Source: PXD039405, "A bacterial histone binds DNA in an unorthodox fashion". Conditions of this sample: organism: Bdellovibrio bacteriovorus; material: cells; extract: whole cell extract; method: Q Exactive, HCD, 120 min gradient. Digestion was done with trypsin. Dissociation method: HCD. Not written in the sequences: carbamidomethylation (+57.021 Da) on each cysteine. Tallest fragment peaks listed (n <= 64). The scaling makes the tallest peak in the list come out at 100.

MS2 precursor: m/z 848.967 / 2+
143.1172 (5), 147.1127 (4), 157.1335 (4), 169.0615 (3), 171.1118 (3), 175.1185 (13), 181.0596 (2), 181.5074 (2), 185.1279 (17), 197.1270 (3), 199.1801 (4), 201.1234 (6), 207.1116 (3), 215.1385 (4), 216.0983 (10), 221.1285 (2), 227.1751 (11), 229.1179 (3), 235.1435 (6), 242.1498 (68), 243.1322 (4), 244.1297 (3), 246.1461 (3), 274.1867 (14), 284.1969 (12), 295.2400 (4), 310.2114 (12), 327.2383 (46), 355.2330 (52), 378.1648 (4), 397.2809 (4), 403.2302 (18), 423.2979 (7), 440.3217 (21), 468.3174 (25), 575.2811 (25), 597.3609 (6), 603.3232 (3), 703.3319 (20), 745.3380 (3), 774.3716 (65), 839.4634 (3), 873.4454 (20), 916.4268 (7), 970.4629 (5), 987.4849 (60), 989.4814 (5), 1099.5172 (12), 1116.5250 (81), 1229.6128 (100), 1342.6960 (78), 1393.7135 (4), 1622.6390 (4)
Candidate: IAGILLENVAQGDEVR
Confidence: near certain
Also possible: none in contention
PTMs: none
Formula: C73H125N21O25
Calculated monoisotopic mass: 1695.9155 Da
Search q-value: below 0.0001
Protein: Biotin--synthetase (birA, Q6MJL2)
Position in protein: 134-149
Protein's organism: Bdellovibrio bacteriovorus
Neutral mass: 1695.919 Da
Fragment annotation: {"int GI-CO": 143.12, "a2": 157.13, "int GI": 171.11, "y1": 175.12, "b2": 185.13, "int IL-CO": 199.18, "int EV-CO": 201.12, "int LE-CO": 215.14, "int IL": 227.18, "int EV": 229.12, "b3": 242.15, "int LE": 243.13, "y2": 274.19, "int GIL": 284.20, "a4": 327.24, "b4": 355.23, "int GILL": 397.28, "y3": 403.23, "a5": 440.32, "b5": 468.32, "y5": 575.28, "y6": 703.33, "y7": 774.37, "y8": 873.45, "y9-NH3": 970.46, "y9": 987.48, "y10": 1116.53, "y11": 1229.61, "y12": 1342.70}